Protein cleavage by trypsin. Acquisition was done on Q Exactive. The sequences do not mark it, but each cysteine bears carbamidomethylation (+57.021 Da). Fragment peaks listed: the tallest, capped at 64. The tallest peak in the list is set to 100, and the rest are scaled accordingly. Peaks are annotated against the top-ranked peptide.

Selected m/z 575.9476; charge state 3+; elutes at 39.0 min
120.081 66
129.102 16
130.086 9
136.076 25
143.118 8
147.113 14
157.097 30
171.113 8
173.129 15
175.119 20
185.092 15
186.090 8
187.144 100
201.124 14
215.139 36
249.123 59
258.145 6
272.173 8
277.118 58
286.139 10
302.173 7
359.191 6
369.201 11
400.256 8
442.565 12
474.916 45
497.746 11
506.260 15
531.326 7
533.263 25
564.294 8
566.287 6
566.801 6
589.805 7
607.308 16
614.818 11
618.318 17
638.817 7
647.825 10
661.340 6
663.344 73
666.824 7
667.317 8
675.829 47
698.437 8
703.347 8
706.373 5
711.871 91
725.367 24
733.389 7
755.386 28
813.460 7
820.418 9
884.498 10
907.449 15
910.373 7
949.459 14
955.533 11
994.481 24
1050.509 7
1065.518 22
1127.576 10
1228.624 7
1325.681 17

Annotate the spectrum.
175.12 y1 +R, 369.20 y3 +GH, 506.26 y4 +H, 607.31 y5 +T, 706.37 y6 +V, 820.42 y7 +N, 907.45 y8 +S, 994.48 y9 +S, 497.75 y9 2+, 1065.52 y10 +A, 533.26 y10 2+, 589.81 y11 2+ +I, 618.32 y12 2+ +G, 675.83 y13 2+ +D, 725.37 y14 2+ +V, 277.12 b2 +FE, 666.82 y13-H2O 2+, 667.32 y13-NH3 2+, 249.12 a2, 286.14 internal DGI, 359.19 internal IASS, 120.08 imm(F)

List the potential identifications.
FEVDGIASSNVTHGHR
Assignment confidence: confident, 99%
Other contenders: none
Likely also present: TLSPPTGDAADAARPGVK, 3+, precursor 575.31. Ions: 147.11 y1, 215.14 b2, 302.17 b3, 400.26 y4, 813.46 y8, 884.50 y9, 955.53 y10, 1127.58 y12, 1228.62 y13, 1325.68 y14